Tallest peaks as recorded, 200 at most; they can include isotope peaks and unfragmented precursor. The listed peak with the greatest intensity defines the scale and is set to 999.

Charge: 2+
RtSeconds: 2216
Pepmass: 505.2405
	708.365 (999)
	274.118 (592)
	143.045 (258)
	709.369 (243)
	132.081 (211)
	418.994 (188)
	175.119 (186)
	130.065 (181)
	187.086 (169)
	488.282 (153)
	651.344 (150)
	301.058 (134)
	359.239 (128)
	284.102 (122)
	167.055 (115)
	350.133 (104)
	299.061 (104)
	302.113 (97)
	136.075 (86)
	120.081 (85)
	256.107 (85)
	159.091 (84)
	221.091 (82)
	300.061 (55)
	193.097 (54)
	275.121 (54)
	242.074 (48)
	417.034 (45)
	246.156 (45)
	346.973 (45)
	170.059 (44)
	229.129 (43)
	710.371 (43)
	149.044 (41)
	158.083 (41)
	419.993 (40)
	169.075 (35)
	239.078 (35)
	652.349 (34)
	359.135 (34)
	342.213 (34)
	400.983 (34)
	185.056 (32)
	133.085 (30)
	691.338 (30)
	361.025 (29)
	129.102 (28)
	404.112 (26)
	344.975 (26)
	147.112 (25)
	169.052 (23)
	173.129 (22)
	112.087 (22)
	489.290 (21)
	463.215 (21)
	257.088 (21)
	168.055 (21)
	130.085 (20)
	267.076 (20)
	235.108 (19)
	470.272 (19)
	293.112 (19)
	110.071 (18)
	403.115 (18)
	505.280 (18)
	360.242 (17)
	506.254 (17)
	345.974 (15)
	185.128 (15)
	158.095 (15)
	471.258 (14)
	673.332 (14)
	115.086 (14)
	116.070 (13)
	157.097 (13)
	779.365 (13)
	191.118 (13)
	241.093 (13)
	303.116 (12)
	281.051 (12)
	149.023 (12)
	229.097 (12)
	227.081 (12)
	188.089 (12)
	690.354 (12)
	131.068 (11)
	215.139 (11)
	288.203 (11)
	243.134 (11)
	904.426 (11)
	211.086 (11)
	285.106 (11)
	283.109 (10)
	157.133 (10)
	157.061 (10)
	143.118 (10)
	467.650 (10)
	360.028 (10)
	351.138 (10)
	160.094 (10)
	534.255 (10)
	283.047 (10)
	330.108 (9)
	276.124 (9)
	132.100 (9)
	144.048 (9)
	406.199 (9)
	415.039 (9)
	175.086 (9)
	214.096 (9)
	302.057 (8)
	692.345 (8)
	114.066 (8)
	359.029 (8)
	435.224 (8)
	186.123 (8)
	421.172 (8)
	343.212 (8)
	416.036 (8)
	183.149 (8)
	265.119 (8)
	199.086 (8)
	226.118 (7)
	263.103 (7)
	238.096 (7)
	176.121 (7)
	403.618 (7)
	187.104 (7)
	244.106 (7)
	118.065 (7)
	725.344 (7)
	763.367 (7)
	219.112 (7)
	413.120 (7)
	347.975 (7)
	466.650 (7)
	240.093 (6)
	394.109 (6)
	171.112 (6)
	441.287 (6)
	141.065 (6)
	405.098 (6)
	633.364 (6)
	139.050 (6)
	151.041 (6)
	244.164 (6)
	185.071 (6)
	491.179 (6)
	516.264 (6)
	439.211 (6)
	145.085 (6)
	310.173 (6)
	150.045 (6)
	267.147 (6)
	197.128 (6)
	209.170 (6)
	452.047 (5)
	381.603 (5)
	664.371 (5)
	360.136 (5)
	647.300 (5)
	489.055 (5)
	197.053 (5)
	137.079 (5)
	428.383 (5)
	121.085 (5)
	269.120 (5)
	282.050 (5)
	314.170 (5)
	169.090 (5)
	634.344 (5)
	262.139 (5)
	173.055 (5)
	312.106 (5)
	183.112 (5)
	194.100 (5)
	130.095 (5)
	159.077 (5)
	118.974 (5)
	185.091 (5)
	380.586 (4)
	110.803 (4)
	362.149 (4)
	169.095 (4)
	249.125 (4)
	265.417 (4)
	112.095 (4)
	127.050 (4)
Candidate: DWGYELAR (99%)
Modified residues: none
Calculated monoisotopic mass: 1008.4665 Da
Matched intensity: 54%
Cleavages seen: 6 of 7
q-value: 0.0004
Fragment annotation: 112.087 -> R-NH3 immonium; 136.075 -> Y immonium; 137.079 -> Y immonium 13C; 157.133 -> LA-CO internal; 158.095 -> y1-NH3; 159.091 -> W immonium; 160.094 -> W immonium 13C; 175.119 -> y1; 176.121 -> y1 13C; 185.128 -> LA internal; 193.097 -> GY-CO internal; 194.100 -> GY-CO internal 13C; 215.139 -> EL-CO internal; 221.091 -> GY internal; 229.129 -> y2-NH3; 243.134 -> EL internal; 244.106 -> WG internal; 246.156 -> y2; 265.119 -> YE-CO internal; 274.118 -> a2; 275.121 -> a2 13C; 276.124 -> a2 13C2; 284.102 -> b2-H2O; 285.106 -> b2-H2O 13C; 293.112 -> YE internal; 302.113 -> b2; 303.116 -> b2 13C; 314.170 -> ELA internal; 342.213 -> y3-NH3; 343.212 -> y3-NH3 13C; 350.133 -> GYE internal; 351.138 -> GYE internal 13C; 359.135 -> b3; 359.239 -> y3; 360.136 -> b3 13C; 360.242 -> y3 13C; 406.199 -> YEL internal; 439.211 -> y7-NH3++; 463.215 -> GYEL internal; 470.272 -> y4-H2O; 471.258 -> y4-NH3; 488.282 -> y4; 651.344 -> y5; 652.349 -> y5 13C; 690.354 -> y6-H2O; 691.338 -> y6-NH3; 692.345 -> y6-NH3 13C; 708.365 -> y6; 709.369 -> y6 13C; 710.371 -> y6 13C2

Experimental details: Digestion: trypsin. MS instrument: Q Exactive | fragmentation: HCD.